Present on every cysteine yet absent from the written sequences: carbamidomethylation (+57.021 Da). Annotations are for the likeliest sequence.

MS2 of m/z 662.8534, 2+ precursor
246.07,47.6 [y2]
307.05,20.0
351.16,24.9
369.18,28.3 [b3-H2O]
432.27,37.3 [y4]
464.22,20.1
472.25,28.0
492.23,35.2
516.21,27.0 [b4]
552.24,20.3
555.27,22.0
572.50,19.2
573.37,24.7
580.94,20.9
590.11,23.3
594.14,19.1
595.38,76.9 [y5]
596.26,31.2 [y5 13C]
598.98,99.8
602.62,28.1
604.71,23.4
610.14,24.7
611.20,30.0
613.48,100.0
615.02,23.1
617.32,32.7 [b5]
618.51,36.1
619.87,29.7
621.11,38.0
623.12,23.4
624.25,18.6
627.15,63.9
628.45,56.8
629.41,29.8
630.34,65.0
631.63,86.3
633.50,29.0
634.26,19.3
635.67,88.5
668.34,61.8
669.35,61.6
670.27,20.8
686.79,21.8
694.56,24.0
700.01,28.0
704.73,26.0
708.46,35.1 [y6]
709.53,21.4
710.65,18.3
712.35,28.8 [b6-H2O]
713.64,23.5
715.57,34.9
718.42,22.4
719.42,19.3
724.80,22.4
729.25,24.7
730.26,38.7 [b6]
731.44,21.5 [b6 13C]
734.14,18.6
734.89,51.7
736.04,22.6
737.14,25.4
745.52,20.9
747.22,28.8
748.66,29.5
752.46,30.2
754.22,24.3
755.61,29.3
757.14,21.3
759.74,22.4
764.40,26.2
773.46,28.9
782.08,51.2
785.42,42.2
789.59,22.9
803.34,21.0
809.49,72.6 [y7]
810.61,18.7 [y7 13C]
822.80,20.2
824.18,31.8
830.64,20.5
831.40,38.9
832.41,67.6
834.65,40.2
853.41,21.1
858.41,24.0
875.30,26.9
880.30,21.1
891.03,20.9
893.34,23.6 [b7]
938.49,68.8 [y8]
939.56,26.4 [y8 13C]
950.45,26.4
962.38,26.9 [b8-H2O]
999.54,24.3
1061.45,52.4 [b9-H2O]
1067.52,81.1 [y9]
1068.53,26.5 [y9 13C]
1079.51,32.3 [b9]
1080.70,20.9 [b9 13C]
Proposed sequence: [Acetyl]-SKEETLYSVKV
Est. probability: 98%
Other possibilities: none close
Elemental formula: C59H97N13O21; Matched intensity: 25%; Backbone bonds with an ion: 7 of 10; Protein match: Probable peptidyl-prolyl cis-trans isomerase C27F1.06c (SPAC27F1.06c, Q10175); Protein's organism: Schizosaccharomyces pombe

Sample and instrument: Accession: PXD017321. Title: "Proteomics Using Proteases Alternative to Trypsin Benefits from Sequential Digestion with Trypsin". Organism: Schizosaccharomyces pombe OY26. Sample details: strain: oy26; material: whole cell lysate; extract: in-gel digest with AspN. enzyme=Asp-N. Acquisition: CID on LTQ Orbitrap Elite. Expect fragment mass errors of up to 0.5 m/z.